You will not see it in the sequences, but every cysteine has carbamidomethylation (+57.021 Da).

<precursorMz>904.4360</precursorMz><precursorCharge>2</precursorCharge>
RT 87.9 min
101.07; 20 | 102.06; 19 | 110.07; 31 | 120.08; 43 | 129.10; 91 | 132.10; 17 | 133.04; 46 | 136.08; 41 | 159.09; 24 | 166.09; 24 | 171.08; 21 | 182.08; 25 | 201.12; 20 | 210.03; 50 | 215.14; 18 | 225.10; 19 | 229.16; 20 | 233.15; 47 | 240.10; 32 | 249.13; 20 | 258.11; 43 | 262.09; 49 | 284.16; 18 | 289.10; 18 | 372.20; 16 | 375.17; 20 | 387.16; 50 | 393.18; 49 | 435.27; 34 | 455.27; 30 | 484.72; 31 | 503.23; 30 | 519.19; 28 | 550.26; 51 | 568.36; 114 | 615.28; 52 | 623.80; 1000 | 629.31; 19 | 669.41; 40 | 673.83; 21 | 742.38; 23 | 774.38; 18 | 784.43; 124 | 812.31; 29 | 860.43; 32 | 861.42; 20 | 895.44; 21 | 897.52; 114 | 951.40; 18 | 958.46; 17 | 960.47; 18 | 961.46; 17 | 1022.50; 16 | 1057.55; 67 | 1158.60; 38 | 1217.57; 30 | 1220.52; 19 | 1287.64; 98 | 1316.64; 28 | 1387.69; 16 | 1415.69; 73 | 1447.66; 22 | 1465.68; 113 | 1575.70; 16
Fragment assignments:
* 101.07 = Q immonium
* 102.06 = E immonium
* 132.10 = y1
* 133.04 = C(cam) immonium
* 215.14 = y2-H2O
* 233.15 = y2
* 375.17 = y3-H2O
* 393.18 = y3
* 455.27 = b4
* 503.23 = y4-H2O
* 519.19 = CTEQ internal
* 568.36 = b5
* 669.41 = b6
* 784.43 = b7
* 897.52 = b8
* 1057.55 = b9
* 1158.60 = b10
* 1287.64 = b11
* 1415.69 = b12
Top hit: ARNLITDICTEQCTL
Posterior probability: 0.99
Alternative assignments: none
Monoisotopic mass: 1806.8604 Da; Error: -1.6 ppm; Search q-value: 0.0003; Source protein: Nck-associated protein 1 (NCKAP1, Q9Y2A7); Protein positions: 610-624; Measured neutral mass: 1806.857 Da; Cleavage: one end was not made by the enzyme

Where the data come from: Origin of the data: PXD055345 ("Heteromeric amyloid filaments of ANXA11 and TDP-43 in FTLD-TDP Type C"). Biological source: Homo sapiens. Sample conditions: material: prefrontal cortex, sarkosyl-insoluble filament extract; clinical group: FTLD-TDP type C; extract: sarkosyl-insoluble, chymotrypsin digest; fraction: 3. The proteins had been digested by chymotrypsin. The instrument was Q Exactive Plus, and the fragmentation method was HCD.